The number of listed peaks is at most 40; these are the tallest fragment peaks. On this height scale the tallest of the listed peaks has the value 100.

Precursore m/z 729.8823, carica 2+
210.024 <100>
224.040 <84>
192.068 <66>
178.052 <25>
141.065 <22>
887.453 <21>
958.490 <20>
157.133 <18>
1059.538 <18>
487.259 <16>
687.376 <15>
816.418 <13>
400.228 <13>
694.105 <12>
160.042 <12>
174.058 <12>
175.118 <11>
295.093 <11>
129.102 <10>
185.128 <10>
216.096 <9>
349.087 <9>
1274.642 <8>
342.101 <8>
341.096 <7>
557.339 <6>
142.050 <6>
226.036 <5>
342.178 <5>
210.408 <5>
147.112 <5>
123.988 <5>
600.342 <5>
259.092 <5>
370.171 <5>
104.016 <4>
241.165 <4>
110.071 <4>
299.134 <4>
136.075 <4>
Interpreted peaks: [(175.12, "y1 +R"), (400.23, "y3 +PQ"), (487.26, "y4 +S"), (600.34, "y5 +L"), (687.38, "y6 +S"), (816.42, "y7 +E"), (887.45, "y8 +A"), (958.49, "y9 +A"), (185.13, "b2 +AI"), (157.13, "a2")]
Shortlist: {"AISQTAAESLSPQR": 0.50, "ALSQTAAESLSPQR": 0.50}
Leucine and isoleucine cannot be told apart here.

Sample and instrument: Proteolytic enzyme: trypsin. Mass spectrometer used: Q Exactive HF.